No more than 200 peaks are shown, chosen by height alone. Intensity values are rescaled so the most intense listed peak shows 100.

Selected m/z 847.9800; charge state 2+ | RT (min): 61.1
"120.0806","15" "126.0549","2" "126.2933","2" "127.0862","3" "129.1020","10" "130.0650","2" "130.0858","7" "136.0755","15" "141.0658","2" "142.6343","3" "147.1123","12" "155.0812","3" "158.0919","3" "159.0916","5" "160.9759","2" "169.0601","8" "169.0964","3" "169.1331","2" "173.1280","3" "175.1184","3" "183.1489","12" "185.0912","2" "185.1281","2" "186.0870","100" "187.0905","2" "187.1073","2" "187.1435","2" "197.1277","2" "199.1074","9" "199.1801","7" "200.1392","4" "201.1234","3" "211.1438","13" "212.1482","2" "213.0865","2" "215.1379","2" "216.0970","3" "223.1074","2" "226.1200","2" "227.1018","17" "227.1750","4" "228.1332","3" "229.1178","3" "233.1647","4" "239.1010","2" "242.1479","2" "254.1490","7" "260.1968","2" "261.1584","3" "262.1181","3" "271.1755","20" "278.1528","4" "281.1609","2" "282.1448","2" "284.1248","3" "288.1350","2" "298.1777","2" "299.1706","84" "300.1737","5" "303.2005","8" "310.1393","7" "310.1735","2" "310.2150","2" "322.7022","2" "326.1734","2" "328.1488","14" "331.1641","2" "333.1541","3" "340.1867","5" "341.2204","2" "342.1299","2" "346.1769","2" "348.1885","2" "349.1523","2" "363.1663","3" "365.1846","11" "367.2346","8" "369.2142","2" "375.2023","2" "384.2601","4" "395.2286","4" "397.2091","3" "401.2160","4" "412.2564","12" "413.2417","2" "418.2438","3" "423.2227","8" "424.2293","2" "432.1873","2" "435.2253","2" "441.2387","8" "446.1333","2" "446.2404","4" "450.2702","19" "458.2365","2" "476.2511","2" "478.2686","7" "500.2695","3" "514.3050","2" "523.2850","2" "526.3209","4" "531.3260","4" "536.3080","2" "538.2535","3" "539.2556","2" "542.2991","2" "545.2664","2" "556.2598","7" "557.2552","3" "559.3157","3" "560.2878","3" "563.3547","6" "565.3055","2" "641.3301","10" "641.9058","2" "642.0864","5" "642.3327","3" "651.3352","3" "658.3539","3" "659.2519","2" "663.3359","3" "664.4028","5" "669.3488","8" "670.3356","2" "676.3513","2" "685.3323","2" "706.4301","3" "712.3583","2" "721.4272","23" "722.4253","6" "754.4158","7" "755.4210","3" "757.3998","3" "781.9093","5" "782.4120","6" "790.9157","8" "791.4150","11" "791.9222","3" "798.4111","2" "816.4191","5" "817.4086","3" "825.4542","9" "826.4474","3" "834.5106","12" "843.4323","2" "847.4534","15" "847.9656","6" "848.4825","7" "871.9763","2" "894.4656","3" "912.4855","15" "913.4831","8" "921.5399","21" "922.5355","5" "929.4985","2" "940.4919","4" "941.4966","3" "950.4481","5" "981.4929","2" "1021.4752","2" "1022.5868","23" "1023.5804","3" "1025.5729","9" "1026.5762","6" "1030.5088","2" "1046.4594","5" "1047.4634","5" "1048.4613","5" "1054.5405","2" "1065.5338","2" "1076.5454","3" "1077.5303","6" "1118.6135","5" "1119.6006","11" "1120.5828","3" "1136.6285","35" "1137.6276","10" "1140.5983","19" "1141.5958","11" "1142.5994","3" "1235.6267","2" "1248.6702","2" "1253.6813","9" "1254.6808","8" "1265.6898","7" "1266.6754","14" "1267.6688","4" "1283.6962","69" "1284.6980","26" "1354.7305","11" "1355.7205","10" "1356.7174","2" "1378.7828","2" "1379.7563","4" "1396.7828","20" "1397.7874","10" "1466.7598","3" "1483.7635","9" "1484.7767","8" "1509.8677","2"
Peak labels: 186.0870 [b2]; 299.1706 [b3]; 1283.6962 [y12]; 1136.6285 [y11]; 1284.6980 [y12 13C]; 721.4272 [y7]; 1022.5868 [y10]; 921.5399 [y9]; 1396.7828 [y13]; 271.1755 [a3]; 450.2702 [y4]; 120.0806 [imm F]; 1266.6754 [y12-NH3]; 147.1123 [y1]; 412.2564 [b4]; 834.5106 [y8]; 1119.6006 [y11-NH3]; 129.1020 [y1-H2O]; 1137.6276 [y11 13C]; 1397.7874 [y13 13C]; 169.0601 [b2-NH3]; 303.2005 [y3]; 130.0858 [y1-NH3]; 199.1801 [int(II-CO)]; 1265.6898 [y12-H2O]; 563.3547 [y5]; 722.4253 [y7 13C]; 664.4028 [y6]; 922.5355 [y9 13C]; 300.1737 [b3 13C]; 1118.6135 [y11-H2O]; 233.1647 [int(IF-CO)]; 200.1392 [int(NI-CO)]; 227.1750 [int(II)]; 1379.7563 [y13-NH3]; 384.2601 [a4]; 395.2286 [b4-NH3]; 1267.6688 [y12-NH3 13C]; 216.0970 [int(NT)]; 173.1280 [int(SL-CO)]; 158.0919 [a2]; 262.1181 [int(FN)]; 261.1584 [int(IF)]; 201.1234 [int(SL)]; 228.1332 [int(NI)]; 363.1663 [int(FNT)]; 341.2204 [int(NII)]; 215.1379 [int(TI)]; 187.0905 [b2 13C]; 1378.7828 [y13-H2O]; 197.1277 [int(TI-H2O)]; 187.1435 [int(TI-CO)]; 1509.8677 [y14]; 542.2991 [b5-NH3]; 281.1609 [b3-H2O]; 843.4323 [b8-H2O]; 282.1448 [b3-NH3]; 375.2023 [int(IFN)]; 476.2511 [int(IFNT)]
Putative IDs:
  ANIIFNTSLGTIFGVK (confidence 99%)
Mass error: +3.0 ppm; Matched intensity: 52%; Cleavages seen: 13 of 15; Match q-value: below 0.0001; Species: Canis lupus; Neutral mass: 1693.945 Da

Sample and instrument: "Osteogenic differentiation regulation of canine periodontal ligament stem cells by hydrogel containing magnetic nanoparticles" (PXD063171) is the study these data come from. Sample from Canis lupus lupus. Conditions of this sample: material: periodontal ligament stem cells. The digestion used trypsin. The spectra were recorded on Q Exactive.